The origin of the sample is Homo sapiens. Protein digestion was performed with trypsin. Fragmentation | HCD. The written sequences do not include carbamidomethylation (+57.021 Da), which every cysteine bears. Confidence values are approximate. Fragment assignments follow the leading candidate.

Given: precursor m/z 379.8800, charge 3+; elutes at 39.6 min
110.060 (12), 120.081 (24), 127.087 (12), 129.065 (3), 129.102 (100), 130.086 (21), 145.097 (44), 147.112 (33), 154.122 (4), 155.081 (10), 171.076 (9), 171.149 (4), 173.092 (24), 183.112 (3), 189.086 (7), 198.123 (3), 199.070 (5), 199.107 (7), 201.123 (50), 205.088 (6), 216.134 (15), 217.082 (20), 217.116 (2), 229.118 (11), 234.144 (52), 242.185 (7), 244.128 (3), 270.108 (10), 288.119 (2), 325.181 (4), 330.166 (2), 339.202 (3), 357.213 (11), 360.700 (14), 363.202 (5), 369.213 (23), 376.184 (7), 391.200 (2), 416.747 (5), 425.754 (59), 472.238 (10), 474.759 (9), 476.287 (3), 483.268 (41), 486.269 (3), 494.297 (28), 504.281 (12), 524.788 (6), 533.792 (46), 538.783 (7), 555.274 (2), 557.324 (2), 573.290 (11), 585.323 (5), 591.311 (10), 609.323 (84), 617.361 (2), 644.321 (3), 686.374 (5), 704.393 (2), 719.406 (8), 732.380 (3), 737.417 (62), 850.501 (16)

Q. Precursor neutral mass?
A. It is 1136.618 Da, since (m/z − 1.00728) × 3 gives that value.

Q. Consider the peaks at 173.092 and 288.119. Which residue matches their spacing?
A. The gap amounts to 115.027; the matching residue is aspartate (D) at residue mass 115.027.

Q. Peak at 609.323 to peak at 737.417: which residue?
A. Observed 128.094, residue mass 128.095, matched to lysine (K).

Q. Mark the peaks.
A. F immonium (120.081); y1-H2O (129.102); y1-NH3 (130.086); a2 (145.097); y1 (147.112); b2-H2O (155.081); b2 (173.092); internal TD-CO (189.086); internal TD-H2O (199.070); internal DL-CO (201.123); y2-H2O (216.134); internal TD (217.082); y2-NH3 (217.116); internal DL (229.118); y2 (234.144); internal LK (242.185); internal KN[Deamidated] (244.128); b3-H2O (270.108); b3 (288.119); internal TDL (330.166); internal DLK (357.213); y6-NH3 2+ (360.700); y3-H2O (363.202); y6 2+ (369.213); internal N[Deamidated]LF (376.184); y7-H2O 2+ (416.747); y7 2+ (425.754); internal DLKN[Deamidated] (472.238); y8-NH3 2+ (474.759); y4-H2O (476.287); y8 2+ (483.268); y4 (494.297); internal KN[Deamidated]LF (504.281); y9-H2O 2+ (524.788); y9 2+ (533.792); y5-H2O (591.311); y5 (609.323); b6 (644.321); y6-H2O (719.406); y6 (737.417); y7 (850.501)

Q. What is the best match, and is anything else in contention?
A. ATDLKN[Deamidated]LFSK
How sure: 90%

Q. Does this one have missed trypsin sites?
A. 1 skipped, after K5.

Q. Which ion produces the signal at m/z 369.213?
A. The ion y6 2+ accounts for m/z 369.213: the last 6 residues (KNLFSK), charge 2+.

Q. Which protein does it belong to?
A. Scaffold attachment factor B1 (SAFB, Q15424), residues 419 to 428; the same sequence is also encoded elsewhere (other genes: 1).

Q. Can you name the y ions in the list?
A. y1, y2, y4, y5, y6, y7, y8 and y9.